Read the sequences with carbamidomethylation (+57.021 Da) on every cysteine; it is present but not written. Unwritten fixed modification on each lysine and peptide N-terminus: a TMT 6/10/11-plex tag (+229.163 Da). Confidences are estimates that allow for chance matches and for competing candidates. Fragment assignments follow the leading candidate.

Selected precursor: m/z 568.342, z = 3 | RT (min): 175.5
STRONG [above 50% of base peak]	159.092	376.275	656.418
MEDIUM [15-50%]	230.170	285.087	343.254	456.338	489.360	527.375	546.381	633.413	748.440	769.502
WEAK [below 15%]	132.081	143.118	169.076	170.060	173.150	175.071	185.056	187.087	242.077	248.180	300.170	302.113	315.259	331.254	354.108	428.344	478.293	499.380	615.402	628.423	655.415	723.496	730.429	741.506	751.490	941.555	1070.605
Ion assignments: {"376.28": "y1", "489.36": "y2", "546.38": "y3", "633.41": "y4", "748.44": "y5", "343.25": "b1", "456.34": "b2", "527.38": "b3", "656.42": "b4", "769.50": "b5", "1070.61": "b7", "615.40": "y4-18", "730.43": "y5-18", "751.49": "b5-18", "315.26": "a1", "428.34": "a2", "499.38": "a3", "628.42": "a4", "741.51": "a5", "300.17": "internal LW", "302.11": "internal WD", "159.09": "Imm-W", "230.17": "cleaved tag"}
Peptide: LIAELWDSGIK, probability 0.99
PTMs: only the fixed ones; Formula: C74[13C]8H133N15[15N]2O21; Backbone bonds with an ion: 10 of 10; Protein: Histidine--tRNA ligase, mitochondrial (HARS2, P49590); Position in protein: 428-438; Measured neutral mass: 1702.004 Da; Order not shown by the fragments: none

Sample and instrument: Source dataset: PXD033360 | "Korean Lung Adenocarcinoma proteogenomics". The analysed material came from Homo sapiens. For digestion, trypsin was used. Note that the data were acquired on Q Exactive with HCD fragmentation.